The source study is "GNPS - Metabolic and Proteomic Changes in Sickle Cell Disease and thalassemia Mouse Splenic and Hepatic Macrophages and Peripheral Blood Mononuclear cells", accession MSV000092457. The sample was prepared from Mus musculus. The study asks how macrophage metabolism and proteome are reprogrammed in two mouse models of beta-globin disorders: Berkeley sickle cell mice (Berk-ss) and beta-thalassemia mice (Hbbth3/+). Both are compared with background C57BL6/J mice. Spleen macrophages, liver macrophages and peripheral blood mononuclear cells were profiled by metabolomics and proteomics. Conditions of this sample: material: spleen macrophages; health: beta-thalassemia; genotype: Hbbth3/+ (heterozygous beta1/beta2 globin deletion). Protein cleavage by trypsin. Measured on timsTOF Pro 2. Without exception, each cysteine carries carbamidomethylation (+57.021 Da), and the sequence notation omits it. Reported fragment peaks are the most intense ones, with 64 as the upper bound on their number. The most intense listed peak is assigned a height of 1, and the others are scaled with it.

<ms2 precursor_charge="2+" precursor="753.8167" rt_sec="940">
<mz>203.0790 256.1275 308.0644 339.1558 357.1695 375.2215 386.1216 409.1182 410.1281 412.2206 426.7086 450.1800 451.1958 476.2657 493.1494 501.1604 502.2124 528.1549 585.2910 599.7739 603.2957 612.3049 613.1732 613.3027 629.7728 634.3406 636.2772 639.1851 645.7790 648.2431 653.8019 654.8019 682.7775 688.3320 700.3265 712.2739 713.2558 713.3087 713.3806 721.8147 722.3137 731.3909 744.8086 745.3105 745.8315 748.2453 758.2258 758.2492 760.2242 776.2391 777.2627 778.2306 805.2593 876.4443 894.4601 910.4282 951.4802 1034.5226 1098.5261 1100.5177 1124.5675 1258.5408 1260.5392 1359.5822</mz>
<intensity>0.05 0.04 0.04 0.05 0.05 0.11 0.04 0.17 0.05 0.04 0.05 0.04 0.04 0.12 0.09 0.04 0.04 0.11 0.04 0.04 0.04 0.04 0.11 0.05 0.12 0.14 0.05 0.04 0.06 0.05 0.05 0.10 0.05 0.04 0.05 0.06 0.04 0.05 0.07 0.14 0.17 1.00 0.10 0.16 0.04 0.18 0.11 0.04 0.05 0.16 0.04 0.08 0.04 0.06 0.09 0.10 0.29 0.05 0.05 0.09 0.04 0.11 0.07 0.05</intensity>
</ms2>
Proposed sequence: M(ox)TCM(ox)GYPGTTLDK
Assignment confidence: 99%
Next best: nothing close
Precursor error: -0.8 ppm
Intensity explained: 63%
Backbone bonds with an ion: 9 of 12
Measured neutral mass: 1505.619 Da
Fragment annotation: int PGT (256.13) | y3 (375.22) | b3 (409.12) | y4 (476.27) | int CM(ox)GY (528.15) | b5 (613.17) | y11²⁺ (629.77) | y6 (634.34) | y7-H2O (713.38) | prec-CH4SO²⁺ (721.81) | prec-CH4SO²⁺+i (722.31) | y7 (731.39) | prec-H2O²⁺ (744.81) | prec-NH3²⁺ (745.31) | a6 (748.25) | b6-H2O (758.23) | b6 (776.24) | y8-H2O (876.44) | y8 (894.46) | y9 (951.48) | y10 (1098.53) | y11 (1258.54) | y12 (1359.58)